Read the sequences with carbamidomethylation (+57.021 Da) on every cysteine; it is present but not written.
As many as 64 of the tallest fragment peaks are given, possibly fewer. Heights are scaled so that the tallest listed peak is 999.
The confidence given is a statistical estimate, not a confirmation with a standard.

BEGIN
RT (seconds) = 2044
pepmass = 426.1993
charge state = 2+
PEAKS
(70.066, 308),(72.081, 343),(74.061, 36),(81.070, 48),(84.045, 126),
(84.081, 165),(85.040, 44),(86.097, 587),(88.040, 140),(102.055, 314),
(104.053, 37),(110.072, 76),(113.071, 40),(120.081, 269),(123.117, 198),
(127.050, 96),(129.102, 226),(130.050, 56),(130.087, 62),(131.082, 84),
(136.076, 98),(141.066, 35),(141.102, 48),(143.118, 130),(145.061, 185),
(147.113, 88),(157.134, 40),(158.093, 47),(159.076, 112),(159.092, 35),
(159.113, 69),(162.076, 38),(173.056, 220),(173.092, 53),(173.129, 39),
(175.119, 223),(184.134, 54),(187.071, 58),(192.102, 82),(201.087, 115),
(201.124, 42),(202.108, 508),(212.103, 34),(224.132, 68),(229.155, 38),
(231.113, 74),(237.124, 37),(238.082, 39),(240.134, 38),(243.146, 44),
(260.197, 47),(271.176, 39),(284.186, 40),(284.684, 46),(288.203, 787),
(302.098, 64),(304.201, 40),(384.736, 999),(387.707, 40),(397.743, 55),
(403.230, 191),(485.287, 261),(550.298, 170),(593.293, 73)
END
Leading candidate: DGEFDLR [confident, 99%]
Modified residues: none; Calculated monoisotopic mass: 850.3821 Da; Mass error: +2.3 ppm; Matched intensity: 38%; Backbone bonds with an ion: 5 of 6; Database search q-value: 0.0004; Protein match: DUF397 domain-containing protein (OGH68_27030, A0ABY6ID12); Protein positions: 71-77; Observed mass: 850.384 Da
Peak assignments: 84.045 = imm. E-H2O; 86.097 = imm. L/I; 88.040 = a1; 102.055 = imm. E; 120.081 = imm. F; 145.061 = a2; 158.093 = y1-NH3; 173.056 = b2; 175.119 = y1; 271.176 = y2-NH3; 288.203 = y2; 302.098 = b3; 403.230 = y3; 550.298 = y4

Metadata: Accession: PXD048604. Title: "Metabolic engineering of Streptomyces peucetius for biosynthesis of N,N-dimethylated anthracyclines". The sample is from Streptomyces peucetius subsp. caesius. The industrial Streptomyces peucetius strain G001 was engineered with aclarubicin and rhodomycin pathway genes and a dnrS deletion to produce N,N-dimethylated anthracyclines. Label-free quantitative proteomics of the engineered strain MAG304, grown in E1 medium and harvested after 2, 3 or 4 days, was used to check whether the P450 DoxA is abundant enough. Enzyme used for proteolysis: trypsin. Instrument: Q Exactive HF, HCD.